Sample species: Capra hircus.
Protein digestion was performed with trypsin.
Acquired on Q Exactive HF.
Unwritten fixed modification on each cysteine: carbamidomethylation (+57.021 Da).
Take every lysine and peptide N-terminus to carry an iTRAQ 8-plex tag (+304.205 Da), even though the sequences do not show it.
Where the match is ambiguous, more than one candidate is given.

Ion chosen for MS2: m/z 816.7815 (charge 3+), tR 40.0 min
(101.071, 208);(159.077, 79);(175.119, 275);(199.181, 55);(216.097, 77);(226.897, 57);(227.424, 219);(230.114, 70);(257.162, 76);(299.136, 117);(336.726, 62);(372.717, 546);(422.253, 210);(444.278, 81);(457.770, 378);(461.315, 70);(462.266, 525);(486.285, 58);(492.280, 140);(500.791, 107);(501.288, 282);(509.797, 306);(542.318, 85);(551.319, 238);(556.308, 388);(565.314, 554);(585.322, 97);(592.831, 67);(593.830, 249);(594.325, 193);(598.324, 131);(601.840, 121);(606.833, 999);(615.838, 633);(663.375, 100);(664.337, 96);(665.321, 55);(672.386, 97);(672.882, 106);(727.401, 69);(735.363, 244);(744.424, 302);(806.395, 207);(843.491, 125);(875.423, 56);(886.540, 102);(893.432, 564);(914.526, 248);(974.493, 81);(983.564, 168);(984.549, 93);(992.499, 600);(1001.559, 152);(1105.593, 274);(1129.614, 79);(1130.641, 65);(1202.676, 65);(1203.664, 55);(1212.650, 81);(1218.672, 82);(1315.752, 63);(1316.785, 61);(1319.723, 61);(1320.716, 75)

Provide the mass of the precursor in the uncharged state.
The neutral mass is 2447.323 Da, from (m/z − 1.00728) × 3.

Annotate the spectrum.
175.119 [y1 +R]; 462.266 [y4 +STV]; 664.337 [y6 +SD]; 735.363 [y7 +A]; 806.395 [y8 +A]; 893.432 [y9 +S]; 992.499 [y10 +V]; 1105.593 [y11 +I]; 1218.672 [y12 +L]; 1319.723 [y13 +T]; 461.315 [b1 +R]; 744.424 [b4 +APD]; 372.717 [b4++]; 843.491 [b5 +V]; 422.253 [b5++]; 914.526 [b6 +A]; 457.770 [b6++]; 1001.559 [b7 +S]; 501.288 [b7++]; 1129.614 [b8 +Q]; 565.314 [b8++]; 615.838 [b9++ +T]; 672.386 [b10++ +L]; 257.162 [y2-NH3]; 875.423 [y9-H2O]; 974.493 [y10-H2O]; 727.401 [b4-NH3]; 983.564 [b7-H2O]; 984.549 [b7-NH3]; 492.280 [b7-H2O++]; 556.308 [b8-H2O++]; 1212.650 [b9-H2O]; 606.833 [b9-H2O++]; 663.375 [b10-H2O++]; 886.540 [a6]; 159.077 [internal-AS]; 216.097 [internal-SQ]; 230.114 [internal-QT]; 101.071 [imm. Q]; 672.882 [b10++ isotope]; 1320.716 [y13 isotope]

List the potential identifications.
RAPDVASQTLIVSAASDSTVR [0.99]

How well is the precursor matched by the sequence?
Theory gives m/z 816.7835; the error is then -2.4 ppm.

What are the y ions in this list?
y1, y4, y6, y7, y8, y9, y10, y11, y12 and y13.